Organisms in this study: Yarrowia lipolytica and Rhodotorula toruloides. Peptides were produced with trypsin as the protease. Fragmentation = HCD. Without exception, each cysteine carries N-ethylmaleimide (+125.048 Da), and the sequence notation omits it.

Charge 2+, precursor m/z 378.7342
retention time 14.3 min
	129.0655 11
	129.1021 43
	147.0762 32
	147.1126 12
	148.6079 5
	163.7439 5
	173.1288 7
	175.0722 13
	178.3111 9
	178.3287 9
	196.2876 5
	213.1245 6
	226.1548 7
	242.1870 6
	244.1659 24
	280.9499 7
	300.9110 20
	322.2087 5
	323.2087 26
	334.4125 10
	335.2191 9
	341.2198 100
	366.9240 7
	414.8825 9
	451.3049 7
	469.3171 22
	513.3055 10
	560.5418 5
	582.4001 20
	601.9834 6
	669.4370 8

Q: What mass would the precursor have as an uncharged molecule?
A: The value is 755.454 Da, the product of (m/z − 1.00728) and 2.

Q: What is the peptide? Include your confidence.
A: SSLKPPK
Match confidence: 0.99
Other contenders: n/a

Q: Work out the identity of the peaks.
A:
y1-H2O: 129.10
a2: 147.08
y1: 147.11
b2: 175.07
y2-H2O: 226.15
int LK: 242.19
y2: 244.17
y3-H2O: 323.21
y6++: 335.22
y3: 341.22
y4-H2O: 451.30
y4: 469.32
b5: 513.31
y5: 582.40
y6: 669.44

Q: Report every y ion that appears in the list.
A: y1, y2, y3, y4, y5 and y6.

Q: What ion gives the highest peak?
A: m/z 341.2198 is y3: the last 3 residues (PPK), charge 1+.

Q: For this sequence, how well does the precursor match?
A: Calculated m/z: 378.7343; error: -0.4 ppm.

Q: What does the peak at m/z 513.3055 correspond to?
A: The peak at m/z 513.3055 is assigned to b5, which represents the first 5 residues (SSLKP), charge 1+.